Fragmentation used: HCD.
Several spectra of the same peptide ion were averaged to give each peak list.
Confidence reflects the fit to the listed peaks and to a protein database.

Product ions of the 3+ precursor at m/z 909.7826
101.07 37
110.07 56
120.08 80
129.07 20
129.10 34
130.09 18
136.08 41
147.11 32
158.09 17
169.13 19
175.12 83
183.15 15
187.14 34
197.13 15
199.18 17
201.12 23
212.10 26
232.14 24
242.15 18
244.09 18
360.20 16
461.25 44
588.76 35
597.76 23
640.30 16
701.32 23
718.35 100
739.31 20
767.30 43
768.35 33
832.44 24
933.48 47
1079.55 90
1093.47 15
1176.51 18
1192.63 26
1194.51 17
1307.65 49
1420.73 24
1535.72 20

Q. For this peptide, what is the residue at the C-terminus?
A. It is arginine (R).

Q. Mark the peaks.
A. 175.12 y1, 232.14 y2, 360.20 y3, 461.25 y4, 718.35 y6, 1079.55 y9, 1192.63 y10, 129.07 b2, 244.09 b3, 767.30 b8, 1093.47 b11, 1194.51 b12, 597.76 b12^2, 1535.72 b15, 158.09 y1-17, 701.32 y6-17, 1176.51 b12-18, 588.76 b12-18^2, 101.07 a2, 739.31 a8, 242.15 int(IQ), 110.07 immonium H, 120.08 immonium F

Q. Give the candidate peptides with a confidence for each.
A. AGDGSNQHPTQTLLDLFTIQETQGR - 99%

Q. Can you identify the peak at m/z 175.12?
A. Ion: y1. m/z: 175.12. Corresponds to the last residue (R), charge 1+.

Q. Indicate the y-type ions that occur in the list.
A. y1, y2, y3, y4, y6, y9 and y10.